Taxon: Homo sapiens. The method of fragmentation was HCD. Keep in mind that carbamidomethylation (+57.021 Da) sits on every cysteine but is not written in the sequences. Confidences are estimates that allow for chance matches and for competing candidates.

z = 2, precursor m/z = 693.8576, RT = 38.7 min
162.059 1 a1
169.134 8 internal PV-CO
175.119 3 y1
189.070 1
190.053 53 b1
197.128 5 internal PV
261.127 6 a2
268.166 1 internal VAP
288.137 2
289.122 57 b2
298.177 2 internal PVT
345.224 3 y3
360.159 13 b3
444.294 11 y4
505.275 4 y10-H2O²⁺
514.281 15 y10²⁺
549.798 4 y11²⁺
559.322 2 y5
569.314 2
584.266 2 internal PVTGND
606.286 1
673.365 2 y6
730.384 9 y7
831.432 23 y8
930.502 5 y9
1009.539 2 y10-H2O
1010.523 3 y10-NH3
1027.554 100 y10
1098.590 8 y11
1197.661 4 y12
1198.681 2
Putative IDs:
1) [Acetyl]-M[Oxidation]VAPVTGNDVGIR: 0.99
Modified residues: acetylation on the N-terminus and oxidation on M1; Chemical formula: C58H99N17O20S; Precursor mass error: +2.4 ppm; Matched intensity: 98%; Organism: Homo sapiens; Stretches of unproven order: G11-I12